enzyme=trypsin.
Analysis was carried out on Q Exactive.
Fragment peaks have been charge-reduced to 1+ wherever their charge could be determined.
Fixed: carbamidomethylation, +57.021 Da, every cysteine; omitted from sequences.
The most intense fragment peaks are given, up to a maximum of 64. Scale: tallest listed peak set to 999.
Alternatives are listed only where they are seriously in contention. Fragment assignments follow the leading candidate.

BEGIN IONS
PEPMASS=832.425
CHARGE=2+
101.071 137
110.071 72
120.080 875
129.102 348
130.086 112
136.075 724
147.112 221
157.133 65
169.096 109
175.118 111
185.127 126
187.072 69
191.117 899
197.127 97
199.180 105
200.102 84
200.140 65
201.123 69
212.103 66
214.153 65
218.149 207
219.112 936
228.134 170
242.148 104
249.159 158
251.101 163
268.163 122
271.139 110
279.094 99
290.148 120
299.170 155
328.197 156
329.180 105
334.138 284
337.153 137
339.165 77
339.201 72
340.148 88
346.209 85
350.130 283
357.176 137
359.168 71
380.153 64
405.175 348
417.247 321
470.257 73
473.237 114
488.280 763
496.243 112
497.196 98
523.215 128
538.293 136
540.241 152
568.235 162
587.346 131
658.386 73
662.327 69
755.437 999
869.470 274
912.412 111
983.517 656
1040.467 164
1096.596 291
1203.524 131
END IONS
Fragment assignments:
101.071: immonium Q
120.080: immonium F
129.102: y1-H2O
130.086: y1-NH3
136.075: immonium Y
147.112: y1
169.096: int. PA
187.072: int. AD
191.117: a2
200.102: int. AQ
200.140: y2-H2O
201.123: y2-NH3
212.103: int. NP
218.149: y2
219.112: b2
228.134: int. IN
242.148: int. AVA
251.101: int. DY-CO
268.163: int. PAV
271.139: int. AAQ
279.094: int. DY
290.148: b3
328.197: y3-H2O
329.180: y3-NH3
334.138: int. FAD
339.201: int. PAVA
346.209: y3
350.130: int. ADY
405.175: b4
417.247: y4
488.280: y5
497.196: int. FADY
538.293: int. PAVAAQ
540.241: a5
568.235: b5
587.346: y6
658.386: y7
755.437: y8
869.470: y9
983.517: y10
1096.596: y11
Call: AFADYINNPAVAAQAK (99%)
Formula: C75H114N20O23
Calculated mass: 1662.8366 Da
Precursor neutral mass: 1662.835 Da
Residues whose order the peaks leave open: A1-F2